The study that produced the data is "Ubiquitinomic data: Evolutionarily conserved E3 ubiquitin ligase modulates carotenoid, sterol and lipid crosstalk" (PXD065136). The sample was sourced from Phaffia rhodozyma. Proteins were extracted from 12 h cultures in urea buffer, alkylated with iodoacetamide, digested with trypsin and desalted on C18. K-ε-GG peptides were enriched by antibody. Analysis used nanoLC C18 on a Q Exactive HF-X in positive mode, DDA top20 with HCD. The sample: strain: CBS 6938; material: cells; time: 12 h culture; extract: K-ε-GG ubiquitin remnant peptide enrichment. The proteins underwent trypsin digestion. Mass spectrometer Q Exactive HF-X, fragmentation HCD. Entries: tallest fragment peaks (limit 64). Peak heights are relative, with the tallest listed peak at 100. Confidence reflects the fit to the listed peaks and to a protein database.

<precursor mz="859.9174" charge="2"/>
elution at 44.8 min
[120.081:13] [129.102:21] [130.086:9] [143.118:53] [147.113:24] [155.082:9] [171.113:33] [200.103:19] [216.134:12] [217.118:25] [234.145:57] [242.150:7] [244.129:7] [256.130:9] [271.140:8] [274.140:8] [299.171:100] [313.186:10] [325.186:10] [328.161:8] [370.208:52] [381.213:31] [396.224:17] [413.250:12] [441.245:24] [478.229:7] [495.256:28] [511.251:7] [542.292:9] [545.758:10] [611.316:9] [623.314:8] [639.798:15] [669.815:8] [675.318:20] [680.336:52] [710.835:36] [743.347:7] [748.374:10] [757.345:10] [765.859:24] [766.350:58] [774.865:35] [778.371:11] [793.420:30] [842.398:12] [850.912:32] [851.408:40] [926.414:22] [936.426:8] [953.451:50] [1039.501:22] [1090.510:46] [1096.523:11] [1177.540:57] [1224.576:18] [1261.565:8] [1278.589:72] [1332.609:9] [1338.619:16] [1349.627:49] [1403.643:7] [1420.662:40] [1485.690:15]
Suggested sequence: GIQAATSHC(cam)LGQNFSK
Probability correct: 0.99
Modified residues: carbamidomethylation on C9
Molecular formula: C72H115N23O24S
Error: -0.2 ppm
Matched intensity: 94%
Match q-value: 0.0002
Protein's organism: Phaffia rhodozyma
Observed mass: 1717.820 Da
Explained peaks:
| m/z | ion |
|---|---|
| 120.081 | imm. F |
| 129.102 | y1-H2O |
| 130.086 | y1-NH3 |
| 143.118 | a2 |
| 147.113 | y1 |
| 171.113 | b2 |
| 200.103 | int QA |
| 216.134 | y2-H2O |
| 217.118 | y2-NH3 |
| 234.145 | y2 |
| 242.150 | int IQ |
| 244.129 | int AAT |
| 271.140 | int QAA |
| 299.171 | b3 |
| 313.186 | int IQA |
| 370.208 | b4 |
| 381.213 | y3 |
| 413.250 | a5 |
| 441.245 | b5 |
| 478.229 | y4-NH3 |
| 495.256 | y4 |
| 511.251 | b10-H2O++ |
| 542.292 | b6 |
| 545.758 | y9++ |
| 611.316 | b7-H2O |
| 623.314 | y5 |
| 639.798 | y11++ |
| 669.815 | b13++ |
| 675.318 | y12++ |
| 680.336 | y6 |
| 710.835 | y13++ |
| 743.347 | b14++ |
| 748.374 | b8-H2O |
| 765.859 | y14-H2O++ |
| 766.350 | y14-NH3++ |
| 774.865 | y14++ |
| 793.420 | y7 |
| 850.912 | parent-H2O++ |
| 851.408 | parent-NH3++ |
| 926.414 | b9 |
| 936.426 | y8-NH3 |
| 953.451 | y8 |
| 1039.501 | b10 |
| 1090.510 | y9 |
| 1096.523 | b11 |
| 1177.540 | y10 |
| 1224.576 | b12 |
| 1261.565 | y11-NH3 |
| 1278.589 | y11 |
| 1332.609 | y12-NH3 |
| 1338.619 | b13 |
| 1349.627 | y12 |
| 1403.643 | y13-NH3 |
| 1420.662 | y13 |
| 1485.690 | b14 |